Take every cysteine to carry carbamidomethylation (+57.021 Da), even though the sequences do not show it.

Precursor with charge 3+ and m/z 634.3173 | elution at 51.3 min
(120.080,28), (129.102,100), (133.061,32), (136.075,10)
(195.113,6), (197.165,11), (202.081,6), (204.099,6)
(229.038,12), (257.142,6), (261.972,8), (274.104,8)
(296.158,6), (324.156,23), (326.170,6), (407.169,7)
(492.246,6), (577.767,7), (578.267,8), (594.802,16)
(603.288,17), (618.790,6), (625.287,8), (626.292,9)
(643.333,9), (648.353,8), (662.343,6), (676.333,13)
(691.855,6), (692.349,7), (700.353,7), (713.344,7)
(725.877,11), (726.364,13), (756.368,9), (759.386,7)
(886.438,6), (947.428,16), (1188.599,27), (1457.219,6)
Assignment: KIPHGDPQSLDPPEVSNA (90%)
Molecular formula: C82H129N23O29; Calculated mass: 1899.9327 Da; Mass error: -1.4 ppm; Explained intensity: 19%; Bond coverage: 6 of 17; Protein's organism: Homo sapiens; Precursor neutral mass: 1899.930 Da
Peak annotations:
(120.080,28) = ?, (129.102,100) = ?, (133.061,32) = ?, (136.075,10) = ?
(195.113,6) = ?, (197.165,11) = ?, (202.081,6) = ?, (204.099,6) = y2
(229.038,12) = ?, (257.142,6) = ?, (261.972,8) = ?, (274.104,8) = y3-NH3
(296.158,6) = ?, (324.156,23) = ?, (326.170,6) = ?, (407.169,7) = ?
(492.246,6) = ?, (577.767,7) = ?, (578.267,8) = ?, (594.802,16) = b11 2+
(603.288,17) = ?, (618.790,6) = ?, (625.287,8) = ?, (626.292,9) = ?
(643.333,9) = b12 2+, (648.353,8) = b6, (662.343,6) = ?, (676.333,13) = ?
(691.855,6) = b13 2+, (692.349,7) = ?, (700.353,7) = ?, (713.344,7) = y7
(725.877,11) = ?, (726.364,13) = ?, (756.368,9) = b14 2+, (759.386,7) = ?
(886.438,6) = ?, (947.428,16) = ?, (1188.599,27) = b11, (1457.219,6) = ?

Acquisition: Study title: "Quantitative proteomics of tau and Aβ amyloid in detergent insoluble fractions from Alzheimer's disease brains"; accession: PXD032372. The sample was obtained from Homo sapiens. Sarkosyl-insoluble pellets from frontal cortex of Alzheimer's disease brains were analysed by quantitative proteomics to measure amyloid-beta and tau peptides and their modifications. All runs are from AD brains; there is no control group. Recorded for this sample: material: frontal cortex; clinical group: Alzheimer's disease. Proteins were cut into peptides with Lys-N. Peptides were fragmented with HCD and the spectra were recorded on Orbitrap Eclipse.